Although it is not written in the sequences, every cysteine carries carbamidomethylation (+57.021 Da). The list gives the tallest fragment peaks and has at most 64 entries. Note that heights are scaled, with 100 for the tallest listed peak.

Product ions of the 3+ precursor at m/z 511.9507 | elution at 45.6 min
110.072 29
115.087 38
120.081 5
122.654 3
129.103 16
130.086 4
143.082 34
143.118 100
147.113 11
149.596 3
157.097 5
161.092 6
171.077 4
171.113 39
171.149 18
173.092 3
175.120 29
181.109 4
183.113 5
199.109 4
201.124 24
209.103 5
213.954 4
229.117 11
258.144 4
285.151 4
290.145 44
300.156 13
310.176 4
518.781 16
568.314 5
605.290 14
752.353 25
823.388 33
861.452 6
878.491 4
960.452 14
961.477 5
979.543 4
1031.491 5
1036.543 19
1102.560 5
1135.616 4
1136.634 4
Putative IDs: {"GLEVVGTGYRVQQK": "confident, 99%"}
Modifications: none; Error: -0.5 ppm; Residues the ladder does not order: G1-L2, G6-T7, G8-Q13
Peak assignments:
ion	m/z
y1	147.113
y7	878.491
y9^2	518.781
y10	1135.616
y10^2	568.314
b2	171.113
b3	300.156
y1-H2O	129.103
y1-NH3	130.086
y2-NH3	258.144
y7-NH3	861.452
a2	143.118
Apparently also in the isolation window: AATSTAAHAFSLDDR/3 at m/z 511.91, with b2 143.082, y1 175.120, y2 290.145, y5 605.290, y6 752.353, y8 960.452, y9 1031.491

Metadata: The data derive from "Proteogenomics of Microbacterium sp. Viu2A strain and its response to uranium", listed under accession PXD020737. The sample was prepared from Microbacterium sp. Recorded for this sample: strain: Viu2A. Peptides were produced with trypsin as the protease. Measurements were performed with Q Exactive HF as the instrument.